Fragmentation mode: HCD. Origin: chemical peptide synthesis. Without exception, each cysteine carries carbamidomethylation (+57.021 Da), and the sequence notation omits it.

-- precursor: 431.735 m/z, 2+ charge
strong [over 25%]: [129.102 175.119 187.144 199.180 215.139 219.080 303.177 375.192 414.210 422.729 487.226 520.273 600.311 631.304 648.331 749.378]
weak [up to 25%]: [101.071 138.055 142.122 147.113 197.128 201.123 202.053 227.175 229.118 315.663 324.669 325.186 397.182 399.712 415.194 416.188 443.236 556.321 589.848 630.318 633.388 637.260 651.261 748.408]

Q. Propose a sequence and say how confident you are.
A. LTQGTSQK (98%)

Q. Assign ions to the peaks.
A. 147.11 y1 +K, 520.27 y5, 648.33 y6 +Q, 324.67 y6++, 749.38 y7 +T, 375.19 y7++, 215.14 b2 +LT, 129.10 y1-H2O, 630.32 y6-H2O, 631.30 y6-NH3, 315.66 y6-H2O++, 197.13 b2-H2O, 325.19 b3-H2O, 187.14 a2, 422.73 prec-H2O++, 101.07 immonium Q

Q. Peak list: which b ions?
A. b2.

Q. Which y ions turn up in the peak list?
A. y1, y5, y6 and y7.

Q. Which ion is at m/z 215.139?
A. The m/z 215.139 peak is b2, meaning the first 2 residues (LT), charge 1+.